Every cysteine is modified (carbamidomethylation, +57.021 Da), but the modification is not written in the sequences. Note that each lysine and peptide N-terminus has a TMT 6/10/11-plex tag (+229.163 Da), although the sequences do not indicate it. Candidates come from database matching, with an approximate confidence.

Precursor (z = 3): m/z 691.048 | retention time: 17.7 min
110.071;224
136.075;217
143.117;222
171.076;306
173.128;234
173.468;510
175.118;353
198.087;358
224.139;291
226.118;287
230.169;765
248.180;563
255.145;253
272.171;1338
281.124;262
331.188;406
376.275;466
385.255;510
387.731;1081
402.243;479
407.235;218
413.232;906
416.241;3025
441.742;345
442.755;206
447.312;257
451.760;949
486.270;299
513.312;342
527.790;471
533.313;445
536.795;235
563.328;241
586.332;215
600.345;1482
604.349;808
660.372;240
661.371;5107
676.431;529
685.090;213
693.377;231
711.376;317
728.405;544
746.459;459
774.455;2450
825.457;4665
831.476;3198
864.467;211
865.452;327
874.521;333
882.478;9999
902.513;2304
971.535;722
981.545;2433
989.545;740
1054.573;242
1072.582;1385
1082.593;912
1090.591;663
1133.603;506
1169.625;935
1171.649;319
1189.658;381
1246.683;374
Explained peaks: y1 (175.118), int. PQ (226.118), tag ion (230.169), y2-NH3 (255.145), y2 (272.171), y3 (385.255), y7 2+ (413.232), y8 2+ (441.742), y4 (513.312), b3 (533.313), y5 (600.345), b4 (604.349), b5 (661.371), y6-NH3 (711.376), y6 (728.405), a6 (746.459), b6 (774.455), y7 (825.457), b7 (831.476), y8-H2O (864.467), y8-NH3 (865.452), a8 (874.521), y8 (882.478), b8 (902.513), b9-H2O (971.535), y9 (981.545), b9 (989.545), b10-H2O (1072.582), y10 (1082.593), b10 (1090.591), y11 (1169.625), b11-H2O (1171.649), b11 (1189.658), b12 (1246.683)
Proposed peptide: TTTAGLGASTVGPQSQLPR
Chance of being right: 99%
Next best: none
Explained intensity: 77%; Cleavages seen: 16 of 18; Precursor neutral mass: 2070.122 Da; Order not shown by the fragments: T1-T3

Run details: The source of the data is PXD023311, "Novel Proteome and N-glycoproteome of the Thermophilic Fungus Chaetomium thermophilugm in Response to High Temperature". The sample is from Thermochaetoides thermophila. Experimental condition: strain: CGMCC 3.17990; material: mycelium; medium: CCM medium; time: 3 days growth; temperature: 30, 50 and 55 °C mixed in one TMT set; fraction: 1. Protease for the digest: trypsin. The peptide ions were fragmented by HCD; the mass spectrometer was Q Exactive Plus.